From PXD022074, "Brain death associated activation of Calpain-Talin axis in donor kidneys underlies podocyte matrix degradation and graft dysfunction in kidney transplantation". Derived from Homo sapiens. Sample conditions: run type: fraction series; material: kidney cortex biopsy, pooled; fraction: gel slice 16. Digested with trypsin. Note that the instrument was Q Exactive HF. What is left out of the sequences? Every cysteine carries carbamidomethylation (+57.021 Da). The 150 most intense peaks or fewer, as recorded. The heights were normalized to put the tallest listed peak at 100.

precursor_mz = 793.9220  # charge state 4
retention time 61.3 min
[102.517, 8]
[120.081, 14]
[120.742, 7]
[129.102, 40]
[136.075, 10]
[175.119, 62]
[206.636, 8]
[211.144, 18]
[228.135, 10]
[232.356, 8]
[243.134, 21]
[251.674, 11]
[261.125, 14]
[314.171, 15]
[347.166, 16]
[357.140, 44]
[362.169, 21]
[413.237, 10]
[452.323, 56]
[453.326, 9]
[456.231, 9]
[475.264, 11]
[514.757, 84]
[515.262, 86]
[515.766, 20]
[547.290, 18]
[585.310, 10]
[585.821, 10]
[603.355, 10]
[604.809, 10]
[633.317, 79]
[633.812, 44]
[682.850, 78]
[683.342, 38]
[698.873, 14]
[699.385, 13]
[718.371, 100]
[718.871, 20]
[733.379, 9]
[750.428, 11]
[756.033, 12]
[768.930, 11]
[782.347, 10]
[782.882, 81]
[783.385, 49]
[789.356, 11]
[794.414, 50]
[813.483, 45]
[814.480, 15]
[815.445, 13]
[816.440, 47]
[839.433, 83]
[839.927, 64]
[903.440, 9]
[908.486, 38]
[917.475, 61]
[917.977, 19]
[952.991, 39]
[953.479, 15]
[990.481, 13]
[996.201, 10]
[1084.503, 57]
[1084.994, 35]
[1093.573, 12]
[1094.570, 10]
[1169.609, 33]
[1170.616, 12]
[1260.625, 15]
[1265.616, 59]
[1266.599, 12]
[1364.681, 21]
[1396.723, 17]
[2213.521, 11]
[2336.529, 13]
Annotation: 120.081 [imm(F)]; 136.075 [imm(Y)]; 175.119 [y1]; 211.144 [internal PL]; 228.135 [internal VAG]; 243.134 [internal IE]; 261.125 [internal PY]; 314.171 [internal IEA]; 347.166 [y3]; 357.140 [internal PGSD]; 362.169 [internal PYT]; 413.237 [internal VIEA]; 452.323 [b4]; 453.326 [b4 M+1]; 475.264 [y4]; 547.290 [y10(2+)]; 585.310 [b11(2+)]; 603.355 [y5]; 604.809 [y11(2+)]; 633.317 [y12(2+)]; 682.850 [y13(2+)]; 698.873 [b14(2+)]; 718.371 [y14(2+)]; 718.871 [y14(2+) M+1]; 750.428 [y6]; 782.882 [y15(2+)]; 783.385 [y15(2+) M+1]; 813.483 [b7]; 814.480 [b7 M+1]; 839.433 [y16(2+)]; 839.927 [y16(2+) M+1]; 908.486 [y8]; 917.475 [y18(2+)]; 917.977 [y18(2+) M+1]; 952.991 [y19(2+)]; 1093.573 [y10]; 1094.570 [y10 M+1]; 1169.609 [b11]; 1170.616 [b11 M+1]; 1265.616 [y12]; 1364.681 [y13]; 1396.723 [b14]
Best hit: KPLLPYTPGSDVAGVIEAVGDNASAFKKGDR
Confidence: very high
Molecular formula: C141H226N38O45
Calculated mass: 3171.6564 Da
Precursor mass error: +0.8 ppm
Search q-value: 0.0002
Protein: Quinone oxidoreductase (CRYZ, Q08257)